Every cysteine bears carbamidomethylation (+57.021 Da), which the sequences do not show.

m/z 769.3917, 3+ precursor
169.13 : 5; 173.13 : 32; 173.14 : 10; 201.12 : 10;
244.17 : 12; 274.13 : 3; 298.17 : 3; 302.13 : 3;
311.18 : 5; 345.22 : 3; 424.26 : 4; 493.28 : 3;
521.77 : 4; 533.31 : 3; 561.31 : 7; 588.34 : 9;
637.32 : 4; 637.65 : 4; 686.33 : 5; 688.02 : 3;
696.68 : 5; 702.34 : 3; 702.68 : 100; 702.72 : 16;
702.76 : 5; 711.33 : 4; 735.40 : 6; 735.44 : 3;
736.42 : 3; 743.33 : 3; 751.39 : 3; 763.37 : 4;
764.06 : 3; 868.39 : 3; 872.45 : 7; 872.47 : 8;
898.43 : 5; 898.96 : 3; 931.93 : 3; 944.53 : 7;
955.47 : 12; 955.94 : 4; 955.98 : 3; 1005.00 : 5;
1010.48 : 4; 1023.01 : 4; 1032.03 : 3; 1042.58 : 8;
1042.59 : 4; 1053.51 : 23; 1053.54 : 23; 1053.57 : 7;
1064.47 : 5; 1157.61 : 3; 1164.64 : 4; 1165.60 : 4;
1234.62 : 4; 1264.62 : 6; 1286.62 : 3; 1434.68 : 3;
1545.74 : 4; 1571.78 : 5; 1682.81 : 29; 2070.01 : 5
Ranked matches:
- SIPVNIHCVEDGLHFAATTPK | 99%
Modified residues: only the fixed ones; Formula: C102H160N28O31S; Theoretical neutral mass: 2305.1525 Da; Error: +0.3 ppm; Matched intensity: 41%; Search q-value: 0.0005; Precursor neutral mass: 2305.153 Da; Stretches of unproven order: S1-I2, C8-V9, A16-T18, P20-K21
Marked peaks: [(244.17, "y2+"), (345.22, "y3+"), (588.34, "y6+"), (735.40, "y7+"), (872.47, "y8+"), (493.28, "y9++"), (1042.58, "y10+"), (1157.61, "y11+"), (1286.62, "y12+"), (1545.74, "y14+"), (1682.81, "y15+"), (898.43, "y16++"), (955.47, "y17++"), (1005.00, "y18++"), (1053.54, "y19++"), (201.12, "b2+"), (1264.62, "b11+"), (1434.68, "b13+"), (1571.78, "b14+"), (1032.03, "b19++"), (1023.01, "b19-H2O++"), (173.13, "a2+"), (763.37, "precursor-H2O+++"), (424.26, "int IPVN")]

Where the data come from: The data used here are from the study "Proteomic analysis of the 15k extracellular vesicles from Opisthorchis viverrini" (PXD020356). Biological source: Opisthorchis viverrini. Enzyme used for proteolysis: trypsin. The experiment used TripleTOF 6600 as its mass spectrometer.